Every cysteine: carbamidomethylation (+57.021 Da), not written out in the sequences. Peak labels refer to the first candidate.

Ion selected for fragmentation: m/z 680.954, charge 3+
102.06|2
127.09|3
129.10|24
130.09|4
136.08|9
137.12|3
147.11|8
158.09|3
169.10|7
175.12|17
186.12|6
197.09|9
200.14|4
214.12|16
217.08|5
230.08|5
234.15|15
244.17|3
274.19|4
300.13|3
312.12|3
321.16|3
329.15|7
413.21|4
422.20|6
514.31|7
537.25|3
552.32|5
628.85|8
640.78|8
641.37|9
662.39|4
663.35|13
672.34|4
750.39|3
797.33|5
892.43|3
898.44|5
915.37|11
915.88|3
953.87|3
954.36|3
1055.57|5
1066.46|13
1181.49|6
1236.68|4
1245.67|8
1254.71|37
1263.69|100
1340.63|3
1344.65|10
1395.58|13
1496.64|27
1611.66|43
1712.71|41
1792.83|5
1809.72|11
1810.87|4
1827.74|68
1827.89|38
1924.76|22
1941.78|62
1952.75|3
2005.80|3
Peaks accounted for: y16 = 1827.74; y17 = 1941.78; y14 = 1611.66; y15 = 1712.71; y13 = 1496.64; y1-H2O = 129.10; y17-NH3 = 1924.76; b2 = 214.12; y2 = 234.15; y9 = 1066.46; y12 = 1395.58; y16-H2O = 1809.72; b2-NH3 = 197.09; y11²⁺ = 640.78; y1 = 147.11; b3 = 329.15; a2 = 186.12; y10 = 1181.49; internal ND = 230.08; internal DT = 217.08; y14-H2O²⁺ = 797.33; y1-NH3 = 130.09; y5 = 537.25; b3-NH3 = 312.12; immonium E = 102.06
Best candidate: VNDTDTDVDDREESSESK
ID confidence: firm
Calculated mass: 2039.8403 Da | Bond coverage: 12 of 17 | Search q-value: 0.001 | Protein match: Shugoshin 1 (SGO1, A0A8V0XA15) | Taxon: Gallus gallus | Order not shown by the fragments: D10-E13, S14-E16

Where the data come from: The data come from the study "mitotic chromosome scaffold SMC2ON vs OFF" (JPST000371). Taxon: Gallus gallus. The study compares the protein composition of mitotic chromosome scaffolds from chicken cells with the condensin subunit SMC2 switched on or off. It uses SILAC labelling so that both conditions are mixed and quantified within the same runs. Recorded for this sample: material: mitotic chromosome scaffold; silac mix: SMC2 on versus SMC2 off. Protease used: trypsin. Instrument for these spectra: LTQ Orbitrap Velos.